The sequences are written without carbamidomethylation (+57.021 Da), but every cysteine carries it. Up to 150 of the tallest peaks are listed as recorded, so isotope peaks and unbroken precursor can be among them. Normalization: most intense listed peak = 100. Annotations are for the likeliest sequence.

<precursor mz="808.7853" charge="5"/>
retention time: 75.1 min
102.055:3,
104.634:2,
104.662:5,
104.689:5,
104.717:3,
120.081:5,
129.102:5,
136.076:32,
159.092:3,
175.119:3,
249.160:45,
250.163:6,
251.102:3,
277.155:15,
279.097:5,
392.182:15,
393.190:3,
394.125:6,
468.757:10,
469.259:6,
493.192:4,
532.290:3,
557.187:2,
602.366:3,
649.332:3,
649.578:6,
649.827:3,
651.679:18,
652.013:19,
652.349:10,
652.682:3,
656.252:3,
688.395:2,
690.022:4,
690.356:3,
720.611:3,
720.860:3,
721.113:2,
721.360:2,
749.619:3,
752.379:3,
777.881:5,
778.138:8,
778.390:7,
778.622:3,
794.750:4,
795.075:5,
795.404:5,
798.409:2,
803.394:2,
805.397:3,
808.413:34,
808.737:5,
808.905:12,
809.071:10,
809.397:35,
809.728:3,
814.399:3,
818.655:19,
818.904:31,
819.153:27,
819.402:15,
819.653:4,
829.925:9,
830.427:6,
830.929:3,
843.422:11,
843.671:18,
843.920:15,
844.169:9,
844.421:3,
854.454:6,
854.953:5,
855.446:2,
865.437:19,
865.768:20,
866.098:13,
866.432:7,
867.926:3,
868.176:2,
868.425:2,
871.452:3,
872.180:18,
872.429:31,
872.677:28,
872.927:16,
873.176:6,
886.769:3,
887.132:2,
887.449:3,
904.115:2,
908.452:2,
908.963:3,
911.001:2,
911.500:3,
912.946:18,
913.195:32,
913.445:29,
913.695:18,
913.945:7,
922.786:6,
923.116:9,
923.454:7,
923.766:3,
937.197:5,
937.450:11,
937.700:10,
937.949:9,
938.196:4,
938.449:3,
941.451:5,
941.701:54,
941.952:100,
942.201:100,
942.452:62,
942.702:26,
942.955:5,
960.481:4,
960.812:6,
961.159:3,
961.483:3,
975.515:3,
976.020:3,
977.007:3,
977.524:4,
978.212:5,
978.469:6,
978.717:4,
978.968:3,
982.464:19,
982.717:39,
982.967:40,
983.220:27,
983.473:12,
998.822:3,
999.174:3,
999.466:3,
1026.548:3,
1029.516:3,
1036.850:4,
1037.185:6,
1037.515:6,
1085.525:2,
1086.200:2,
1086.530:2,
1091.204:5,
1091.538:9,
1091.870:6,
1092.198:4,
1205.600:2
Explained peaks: 249.160 a(2)+, 136.076 immonium Y, 652.013 y(17)+++ iso1, 651.679 y(17)+++, 277.155 b(2)+, 392.182 b(3)+, 468.757 y(7)++, 652.349 y(17)+++ iso2, 1091.538 y(29)+++ iso1, 1091.870 y(29)+++ iso2, 1037.515 y(28)+++ iso2, 250.163 a(2)+ iso1, 1037.185 y(28)+++ iso1, 469.259 y(7)++ iso1, 1091.204 y(29)+++, 120.081 immonium F, 1036.850 y(28)+++, 1092.198 y(29)+++ iso3, 977.007 y(17)++, 652.682 y(17)+++ iso3, 175.119 y(1)+, 102.055 immonium E, 688.395 y(5)+
Possible sequences:
1) IYDYDVYN[Deamidated]DLGDPDKGENHARPVLGGNDTFPYPRR | 0.10
2) IYDYDVYNDLGDPDKGENHARPVLGGN[Deamidated]DTFPYPRR | 0.10
3) IYDYDVYNDLGDPDKGEN[Deamidated]HARPVLGGNDTFPYPRR | 0.10
4) IYDYDVYNDLGDPDKGENHARPVLGGNDTFPYPRR selected as M+1 | 0.05
5) something else | 0.65

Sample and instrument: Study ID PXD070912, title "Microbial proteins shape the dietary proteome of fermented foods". Conditions of this sample: material: tempeh; extract: SDS lysate, S-Trap tryptic peptides. Digestion: trypsin. Run on Orbitrap Exploris 480, fragmented with HCD.